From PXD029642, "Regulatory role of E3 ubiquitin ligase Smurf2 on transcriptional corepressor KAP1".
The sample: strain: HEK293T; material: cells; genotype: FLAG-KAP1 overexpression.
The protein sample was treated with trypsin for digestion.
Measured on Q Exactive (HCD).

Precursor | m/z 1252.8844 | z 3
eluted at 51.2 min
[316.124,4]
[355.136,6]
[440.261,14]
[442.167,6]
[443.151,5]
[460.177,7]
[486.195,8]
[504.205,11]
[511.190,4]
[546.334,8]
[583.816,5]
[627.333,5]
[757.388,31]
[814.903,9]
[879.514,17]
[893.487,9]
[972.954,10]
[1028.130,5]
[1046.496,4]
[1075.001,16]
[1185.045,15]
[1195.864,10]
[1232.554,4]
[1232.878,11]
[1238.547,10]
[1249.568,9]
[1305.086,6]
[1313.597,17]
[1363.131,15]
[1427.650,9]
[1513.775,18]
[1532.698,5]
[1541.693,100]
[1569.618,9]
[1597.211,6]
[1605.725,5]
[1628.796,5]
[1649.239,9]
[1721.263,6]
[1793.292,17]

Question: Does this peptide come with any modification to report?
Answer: Yes, namely carbamylation on the N-terminus.

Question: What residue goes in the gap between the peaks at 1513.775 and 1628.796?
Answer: Gap of 115.021 observed, consistent with residue mass 115.027 for aspartate (D).

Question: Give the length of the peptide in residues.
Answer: Peptide length = 36 residues.

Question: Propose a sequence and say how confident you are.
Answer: (+43.01)-QGSGSSQPMEVQEGYGFGSGDDPYSSAEPHVSGVKR - 0.90

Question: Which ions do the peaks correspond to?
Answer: 316.124 = b3; 355.136 = b4-H2O; 440.261 = y8++; 442.167 = b5-H2O; 443.151 = b5-NH3; 460.177 = b5; 546.334 = y5; 583.816 = y11++; 627.333 = y12++; 757.388 = y14++; 814.903 = y15++; 879.514 = y8; 972.954 = y19++; 1046.496 = y20++; 1075.001 = y21++; 1185.045 = y23++; 1195.864 = y35+++; 1249.568 = y24++; 1305.086 = y25-NH3++; 1313.597 = y25++; 1363.131 = y26++; 1427.650 = y27++; 1513.775 = y14; 1532.698 = y29-H2O++; 1541.693 = y29++; 1597.211 = y30-NH3++; 1605.725 = y30++; 1628.796 = y15; 1649.239 = y31++; 1721.263 = y33++; 1793.292 = y35++